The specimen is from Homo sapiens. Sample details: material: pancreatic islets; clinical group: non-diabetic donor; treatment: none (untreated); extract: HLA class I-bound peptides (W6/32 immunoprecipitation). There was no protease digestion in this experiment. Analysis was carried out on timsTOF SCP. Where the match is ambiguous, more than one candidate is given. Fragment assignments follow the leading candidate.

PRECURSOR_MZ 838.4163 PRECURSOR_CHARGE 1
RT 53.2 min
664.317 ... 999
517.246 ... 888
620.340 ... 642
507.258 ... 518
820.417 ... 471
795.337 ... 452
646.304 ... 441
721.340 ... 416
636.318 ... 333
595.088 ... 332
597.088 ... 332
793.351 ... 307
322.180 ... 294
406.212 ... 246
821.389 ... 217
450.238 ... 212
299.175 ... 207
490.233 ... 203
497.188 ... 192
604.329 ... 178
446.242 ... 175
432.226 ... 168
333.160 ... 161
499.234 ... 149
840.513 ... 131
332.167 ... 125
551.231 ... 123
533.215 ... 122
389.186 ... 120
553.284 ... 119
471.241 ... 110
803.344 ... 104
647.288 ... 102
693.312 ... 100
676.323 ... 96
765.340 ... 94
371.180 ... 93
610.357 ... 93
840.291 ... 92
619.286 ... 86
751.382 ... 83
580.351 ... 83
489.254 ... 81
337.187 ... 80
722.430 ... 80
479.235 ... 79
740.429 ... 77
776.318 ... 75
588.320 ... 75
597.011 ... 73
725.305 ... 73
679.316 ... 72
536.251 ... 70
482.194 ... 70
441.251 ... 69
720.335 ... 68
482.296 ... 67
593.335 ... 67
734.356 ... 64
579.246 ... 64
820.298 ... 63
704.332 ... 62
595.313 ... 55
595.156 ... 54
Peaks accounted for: y3 +FGV at 322.18, y4 +Q at 450.24, y5 +G at 507.26, y6 +I at 620.34, y7 +M at 751.38, b3 +SMI at 332.17, b4 +G at 389.19, b5 +Q at 517.25, b6 +F at 664.32, b7 +G at 721.34, y4-H2O at 432.23, y5-NH3 at 490.23, y7-NH3 at 734.36, b4-H2O at 371.18, b5-H2O at 499.23, b6-H2O at 646.30, b6-NH3 at 647.29, a5 at 489.25, a6 at 636.32, parent-H2O at 820.42, parent-NH3 at 821.39, int IGQ at 299.18, int GQF at 333.16, int IGQF at 446.24
Best candidate: SMIGQFGV
Est. probability: 99%
Modified residues: none
Formula: C37H59N9O11S
Monoisotopic mass: 837.4055 Da
Mass error: +4.2 ppm
Bond coverage: 7 of 7
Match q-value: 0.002
Measured neutral mass: 837.409 Da
Order not shown by the fragments: none